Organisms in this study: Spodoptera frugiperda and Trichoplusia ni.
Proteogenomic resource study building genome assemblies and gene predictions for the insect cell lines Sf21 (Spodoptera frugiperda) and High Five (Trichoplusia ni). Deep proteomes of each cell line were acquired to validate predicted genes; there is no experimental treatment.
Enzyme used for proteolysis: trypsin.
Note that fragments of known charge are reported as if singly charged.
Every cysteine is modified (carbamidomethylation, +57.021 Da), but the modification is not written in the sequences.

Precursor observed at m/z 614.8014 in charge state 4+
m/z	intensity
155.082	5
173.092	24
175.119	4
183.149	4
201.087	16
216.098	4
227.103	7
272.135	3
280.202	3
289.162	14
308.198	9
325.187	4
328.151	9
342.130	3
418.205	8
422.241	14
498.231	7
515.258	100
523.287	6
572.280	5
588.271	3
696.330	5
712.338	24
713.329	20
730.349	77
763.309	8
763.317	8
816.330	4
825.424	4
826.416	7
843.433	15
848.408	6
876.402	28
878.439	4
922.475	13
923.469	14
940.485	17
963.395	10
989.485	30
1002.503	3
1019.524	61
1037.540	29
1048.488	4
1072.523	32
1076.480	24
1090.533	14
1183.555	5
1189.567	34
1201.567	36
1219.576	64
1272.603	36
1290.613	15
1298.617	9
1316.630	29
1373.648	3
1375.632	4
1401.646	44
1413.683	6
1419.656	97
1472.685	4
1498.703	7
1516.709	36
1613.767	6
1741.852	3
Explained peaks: 175.119 [y1], 289.162 [y2], 418.205 [y3], 515.258 [y4], 730.349 [y6], 843.433 [y7], 940.485 [y8], 1037.540 [y9], 201.087 [b2], 816.330 [b7], 963.395 [b8], 1076.480 [b9], 1189.567 [b10], 1290.613 [b11], 1419.656 [b12], 1516.709 [b13], 1613.767 [b14], 272.135 [y2-NH3], 498.231 [y4-NH3], 712.338 [y6-H2O], 713.329 [y6-NH3], 825.424 [y7-H2O], 922.475 [y8-H2O], 1019.524 [y9-H2O], 1272.603 [b11-H2O], 1401.646 [b12-H2O], 1498.703 [b13-H2O], 173.092 [a2], 1048.488 [a9], 216.098 [int(NT)], 227.103 [int(EP)], 308.198 [int(PPL)], 325.187 [int(PLN)], 328.151 [int(TEP)], 342.130 [int(PED)], 422.241 [int(PPLN)], 523.287 [int(PPLNT)], 763.317 [int(PEDHHF)]
Top hit: AEPEDHHFLLTEPPLNTPENR [firm, 99%]
Intensity explained: 71%
Cleavages seen: 14 of 20
Neutral mass: 2455.176 Da
Order not fixed by the main ion series: A1-E2, P3-H7, N16-T17